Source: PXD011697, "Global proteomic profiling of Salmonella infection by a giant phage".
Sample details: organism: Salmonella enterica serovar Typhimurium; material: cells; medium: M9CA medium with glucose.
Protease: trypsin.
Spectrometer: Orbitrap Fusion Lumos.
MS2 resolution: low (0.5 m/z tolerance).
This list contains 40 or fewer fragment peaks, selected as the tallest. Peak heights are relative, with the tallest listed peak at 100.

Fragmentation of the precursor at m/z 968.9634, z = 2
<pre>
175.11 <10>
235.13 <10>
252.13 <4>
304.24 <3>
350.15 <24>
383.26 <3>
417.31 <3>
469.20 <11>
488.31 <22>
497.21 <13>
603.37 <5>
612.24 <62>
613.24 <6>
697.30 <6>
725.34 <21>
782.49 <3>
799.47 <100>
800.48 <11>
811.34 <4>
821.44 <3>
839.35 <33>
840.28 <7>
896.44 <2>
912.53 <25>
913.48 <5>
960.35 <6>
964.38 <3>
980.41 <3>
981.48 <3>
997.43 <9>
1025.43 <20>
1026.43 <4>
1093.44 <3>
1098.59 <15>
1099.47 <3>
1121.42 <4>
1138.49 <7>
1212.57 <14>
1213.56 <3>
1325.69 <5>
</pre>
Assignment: SEFHLQVAEPTSYLC(cam)R
Confidence: low
Other candidates: GVAAGMSQHMRMWRYR (very low)
Fragment annotation (top candidate): 175.11: y1, 725.34: b6-NH3, 782.49: y6-NH3, 799.47: y6, 800.48: y6 13C, 896.44: y7, 912.53: b8, 913.48: b8 13C, 1025.43: y8, 1026.43: y8 13C, 1121.42: b10-NH3, 1138.49: b10